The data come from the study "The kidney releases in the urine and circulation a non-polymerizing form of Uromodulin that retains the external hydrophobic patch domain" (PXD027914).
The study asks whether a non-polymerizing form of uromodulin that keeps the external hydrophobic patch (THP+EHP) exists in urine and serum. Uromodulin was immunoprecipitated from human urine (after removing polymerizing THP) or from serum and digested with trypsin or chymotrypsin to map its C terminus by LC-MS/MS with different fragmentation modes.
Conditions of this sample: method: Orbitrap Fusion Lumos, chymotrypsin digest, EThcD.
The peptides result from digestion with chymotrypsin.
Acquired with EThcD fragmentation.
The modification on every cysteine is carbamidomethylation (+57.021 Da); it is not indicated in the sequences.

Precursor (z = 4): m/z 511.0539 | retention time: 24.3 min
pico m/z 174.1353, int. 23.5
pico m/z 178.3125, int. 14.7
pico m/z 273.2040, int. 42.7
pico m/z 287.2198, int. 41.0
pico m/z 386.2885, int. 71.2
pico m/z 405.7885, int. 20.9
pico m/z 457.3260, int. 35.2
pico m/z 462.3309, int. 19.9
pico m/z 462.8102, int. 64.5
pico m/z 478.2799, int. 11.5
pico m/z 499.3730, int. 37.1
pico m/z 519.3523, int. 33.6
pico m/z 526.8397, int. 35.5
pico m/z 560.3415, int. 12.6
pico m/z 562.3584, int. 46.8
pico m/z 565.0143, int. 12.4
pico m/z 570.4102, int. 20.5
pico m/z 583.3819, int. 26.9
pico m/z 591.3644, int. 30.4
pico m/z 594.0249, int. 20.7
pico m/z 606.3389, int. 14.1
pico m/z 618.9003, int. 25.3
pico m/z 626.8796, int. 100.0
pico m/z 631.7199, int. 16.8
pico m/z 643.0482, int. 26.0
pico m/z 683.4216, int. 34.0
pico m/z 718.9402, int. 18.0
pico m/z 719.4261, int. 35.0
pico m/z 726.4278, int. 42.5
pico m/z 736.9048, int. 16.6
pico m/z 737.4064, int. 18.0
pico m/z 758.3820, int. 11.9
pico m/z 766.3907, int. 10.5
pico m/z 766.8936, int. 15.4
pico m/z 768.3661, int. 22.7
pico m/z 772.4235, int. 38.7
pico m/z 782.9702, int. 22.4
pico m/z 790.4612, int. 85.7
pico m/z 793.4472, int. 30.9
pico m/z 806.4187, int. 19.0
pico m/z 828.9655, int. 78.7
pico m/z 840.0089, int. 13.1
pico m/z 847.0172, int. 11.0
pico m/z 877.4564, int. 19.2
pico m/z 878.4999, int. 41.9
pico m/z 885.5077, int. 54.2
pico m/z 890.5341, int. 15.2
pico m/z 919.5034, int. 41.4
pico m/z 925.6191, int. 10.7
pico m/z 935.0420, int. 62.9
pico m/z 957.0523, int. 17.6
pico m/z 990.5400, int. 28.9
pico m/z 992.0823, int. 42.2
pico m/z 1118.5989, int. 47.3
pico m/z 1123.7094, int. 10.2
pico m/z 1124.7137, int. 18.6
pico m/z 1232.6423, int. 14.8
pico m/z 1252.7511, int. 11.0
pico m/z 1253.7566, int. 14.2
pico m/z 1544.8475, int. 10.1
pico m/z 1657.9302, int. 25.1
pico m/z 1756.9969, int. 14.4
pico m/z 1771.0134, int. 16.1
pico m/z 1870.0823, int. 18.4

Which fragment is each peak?
* 287.2198 = c(2)
* 386.2885 = c(3)
* 462.3309 = c(8)^2
* 478.2799 = z(4)
* 499.3730 = c(4)
* 519.3523 = c(9)^2
* 565.0143 = c(15)^3
* 570.4102 = c(5)
* 583.3819 = c(10)^2
* 606.3389 = z(5)
* 618.9003 = c(11)^2
* 631.7199 = c(17)^3
* 683.4216 = c(12)^2
* 718.9402 = c(13)^2
* 736.9048 = z(13)^2
* 737.4064 = z(13)^2 isotope
* 772.4235 = z(14)^2
* 782.9702 = c(14)^2
* 806.4187 = z(7)
* 828.9655 = z(15)^2
* 847.0172 = c(15)^2
* 877.4564 = z(8)
* 878.4999 = z(16)^2
* 1544.8475 = z(14)+H
* 1657.9302 = z(15)+H
* 1756.9969 = z(16)+H

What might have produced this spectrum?
LRVIAKPKNQAEAQKVTF
Confidence: very high

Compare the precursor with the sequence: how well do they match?
Using the theoretical m/z of 511.0534, one obtains an error of +1.0 ppm.

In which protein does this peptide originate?
Nectin-2 (NECTIN2, Q92692), residues 156 to 173.